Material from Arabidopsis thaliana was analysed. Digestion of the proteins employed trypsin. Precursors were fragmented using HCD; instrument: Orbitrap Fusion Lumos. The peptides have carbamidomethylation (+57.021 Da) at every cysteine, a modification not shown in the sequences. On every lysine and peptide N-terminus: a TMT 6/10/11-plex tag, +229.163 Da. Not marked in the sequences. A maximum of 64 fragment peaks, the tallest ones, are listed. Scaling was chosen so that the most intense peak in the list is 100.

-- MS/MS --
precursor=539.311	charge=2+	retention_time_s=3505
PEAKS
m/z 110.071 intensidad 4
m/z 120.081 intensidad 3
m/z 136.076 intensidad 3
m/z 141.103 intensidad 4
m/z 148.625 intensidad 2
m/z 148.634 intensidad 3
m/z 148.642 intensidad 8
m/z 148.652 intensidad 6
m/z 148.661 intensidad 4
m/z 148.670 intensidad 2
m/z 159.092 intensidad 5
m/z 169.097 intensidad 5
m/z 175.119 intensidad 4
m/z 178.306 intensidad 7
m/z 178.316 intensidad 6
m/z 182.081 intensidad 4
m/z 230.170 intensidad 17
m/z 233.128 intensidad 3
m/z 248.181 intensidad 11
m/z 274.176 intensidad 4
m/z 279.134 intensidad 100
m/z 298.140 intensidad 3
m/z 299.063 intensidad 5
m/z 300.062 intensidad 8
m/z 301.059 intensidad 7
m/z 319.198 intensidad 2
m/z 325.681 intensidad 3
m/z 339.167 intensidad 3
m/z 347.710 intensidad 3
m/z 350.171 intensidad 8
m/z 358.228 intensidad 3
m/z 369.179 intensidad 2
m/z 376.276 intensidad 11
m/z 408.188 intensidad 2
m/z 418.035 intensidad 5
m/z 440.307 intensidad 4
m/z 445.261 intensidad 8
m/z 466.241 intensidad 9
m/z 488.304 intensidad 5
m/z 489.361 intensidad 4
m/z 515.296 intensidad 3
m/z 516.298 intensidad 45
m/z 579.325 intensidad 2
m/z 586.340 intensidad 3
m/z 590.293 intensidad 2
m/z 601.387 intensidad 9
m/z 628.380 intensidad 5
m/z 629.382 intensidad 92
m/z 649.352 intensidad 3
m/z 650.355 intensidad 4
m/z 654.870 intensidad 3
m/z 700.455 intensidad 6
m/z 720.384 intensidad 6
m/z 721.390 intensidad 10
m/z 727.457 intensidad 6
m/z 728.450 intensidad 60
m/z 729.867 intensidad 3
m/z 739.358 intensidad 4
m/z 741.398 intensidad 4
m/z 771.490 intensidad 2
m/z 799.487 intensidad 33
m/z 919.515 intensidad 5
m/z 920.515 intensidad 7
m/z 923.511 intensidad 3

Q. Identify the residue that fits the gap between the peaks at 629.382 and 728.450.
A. The match is valine (V): gap 99.068, residue mass 99.068.

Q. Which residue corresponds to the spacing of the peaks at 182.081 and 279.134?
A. Here the gap is 97.053, a match for proline (P) with its residue mass of 97.053.

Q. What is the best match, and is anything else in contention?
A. SGAALVAPY
Assignment confidence: high

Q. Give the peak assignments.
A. 182.081 [y1 +Y]; 279.134 [y2 +P]; 350.171 [y3 +A]; 445.261 [b3 +SGA]; 516.298 [b4 +A]; 629.382 [b5 +L]; 728.450 [b6 +V]; 799.487 [b7 +A]; 488.304 [a4]; 601.387 [a5]; 700.455 [a6]; 771.490 [a7]; 141.103 [internal AP-CO]; 169.097 [internal AP]; 136.076 [imm. Y]; 230.170 [intact tag]

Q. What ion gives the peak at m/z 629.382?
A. Peak m/z 629.382 -> b5: the first 5 residues (SGAAL), charge 1+.